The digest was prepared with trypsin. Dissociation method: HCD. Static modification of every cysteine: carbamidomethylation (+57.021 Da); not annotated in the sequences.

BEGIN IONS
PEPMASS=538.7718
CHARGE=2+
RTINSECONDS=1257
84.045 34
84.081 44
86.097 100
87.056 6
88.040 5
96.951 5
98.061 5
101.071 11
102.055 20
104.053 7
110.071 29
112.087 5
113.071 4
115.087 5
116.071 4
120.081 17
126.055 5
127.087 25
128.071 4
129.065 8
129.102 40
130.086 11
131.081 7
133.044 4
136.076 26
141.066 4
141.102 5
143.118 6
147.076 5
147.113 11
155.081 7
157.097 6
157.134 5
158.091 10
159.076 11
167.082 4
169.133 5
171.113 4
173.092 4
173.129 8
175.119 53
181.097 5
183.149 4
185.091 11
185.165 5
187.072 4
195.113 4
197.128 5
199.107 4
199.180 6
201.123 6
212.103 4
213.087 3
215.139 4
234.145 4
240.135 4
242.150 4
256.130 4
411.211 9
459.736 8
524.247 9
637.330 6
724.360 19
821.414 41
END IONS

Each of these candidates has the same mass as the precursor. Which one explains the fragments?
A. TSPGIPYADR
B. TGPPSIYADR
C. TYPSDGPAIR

Chosen: B (TGPPSIYADR). b and y ions matched in the spectrum: 2 for A, 9 for B and 1 for C.

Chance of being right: 99%
Identified fragments: y1 +R = 175.12, y4 +YAD = 524.25, y5 +I = 637.33, y6 +S = 724.36, y7 +P = 821.41, y7^2+ = 411.21, y8^2+ +P = 459.74, b2 +TG = 159.08, b3 +P = 256.13, y1-17 = 158.09, b2-18 = 141.07, a2 = 131.08, int. GP-28 = 127.09, int. GP = 155.08, int. PS-28 = 157.10, int. PS-18 = 167.08, int. SI-28 = 173.13, int. PS = 185.09, int. AD = 187.07, int. PP = 195.11, int. SI = 201.12, immonium L/I = 86.10, immonium D = 88.04, immonium R-17 = 112.09, immonium Y = 136.08